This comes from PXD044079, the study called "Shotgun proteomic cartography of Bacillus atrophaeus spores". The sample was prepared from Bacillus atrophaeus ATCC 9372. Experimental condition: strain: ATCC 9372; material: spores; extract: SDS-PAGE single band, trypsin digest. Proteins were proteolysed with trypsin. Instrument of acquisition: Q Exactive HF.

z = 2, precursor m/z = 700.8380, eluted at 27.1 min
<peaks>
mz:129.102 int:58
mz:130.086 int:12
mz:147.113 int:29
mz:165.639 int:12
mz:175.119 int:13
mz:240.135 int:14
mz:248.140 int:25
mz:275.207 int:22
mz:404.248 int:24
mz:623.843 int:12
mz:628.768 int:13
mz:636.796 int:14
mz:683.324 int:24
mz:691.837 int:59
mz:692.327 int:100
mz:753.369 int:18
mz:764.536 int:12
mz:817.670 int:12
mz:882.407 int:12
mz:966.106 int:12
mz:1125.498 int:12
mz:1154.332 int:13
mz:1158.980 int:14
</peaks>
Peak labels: 129.102 y1-H2O+, 130.086 y1-NH3+, 147.113 y1+, 248.140 a2+, 275.207 y2+, 404.248 y3+, 691.837 precursor-H2O++, 692.327 precursor-NH3++, 753.369 y6+, 882.407 b7+
Proposed peptide: QFDKESFDEKK
Conf.: confident
Close rivals: n/a
Modified residues: none
Molecular formula: C62H93N15O22
Monoisotopic mass: 1399.6620 Da
Precursor error: -0.4 ppm
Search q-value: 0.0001
From protein: Lipoprotein (BATR1942_21055, A0ABM5M4P2)
Residues: 197-207
Organism: Bacillus atrophaeus
Order not shown by the fragments: Q1-E5, S6-F7